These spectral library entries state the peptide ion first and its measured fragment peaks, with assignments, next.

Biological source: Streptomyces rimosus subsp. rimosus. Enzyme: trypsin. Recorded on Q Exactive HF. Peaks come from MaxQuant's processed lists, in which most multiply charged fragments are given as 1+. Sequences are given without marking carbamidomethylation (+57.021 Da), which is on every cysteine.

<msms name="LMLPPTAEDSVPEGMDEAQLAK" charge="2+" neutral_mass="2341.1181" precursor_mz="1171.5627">
<mz_array>169.135 175.120 183.150 191.081 211.145 217.138 218.151 219.087 245.133 296.162 331.236 358.219 367.201 370.183 459.296 496.244 530.191 530.331 571.345 611.268 659.246 659.374 680.299 698.297 769.381 774.414 779.358 780.378 797.370 848.430 858.335 910.467 944.479 945.507 962.469 971.408 984.463 994.492 1016.550 1023.472 1046.573 1153.631 1154.594 1155.611 1188.562 1287.650 1374.678 1375.664 1451.754 1489.696 1490.724 1550.808 1595.814 1597.841 1618.747 1619.765 1689.771 1858.945 1887.872 1889.840 1919.975 1968.948 1984.925 1986.965</mz_array>
<intensity_array>3 4 2 2 2 6 4 3 11 4 3 2 3 2 2 5 2 2 3 9 3 4 2 3 3 2 5 2 21 3 5 2 2 3 3 2 3 2 2 2 3 2 2 3 49 2 3 2 5 3 2 4 3 2 2 3 2 2 9 2 2 2 100 2</intensity_array>
<ion>"" "" "int LP-CO" "" "int LP" "a2" "y2" "" "b2" "int PPT" "y3" "b3" "int PPTA" "" "y4" "int PPTAE" "int PEGMD" "y5" "" "int PPTAED" "" "y6" "" "" "" "y7" "" "" "" "" "" "" "" "" "y9" "" "y19-NH3^2" "" "" "" "" "" "b11" "" "y11" "y12" "y13" "" "" "y14" "" "" "" "" "y15" "" "y16" "" "y18" "" "" "" "y19" ""</ion>
</msms>
Match probability: 99%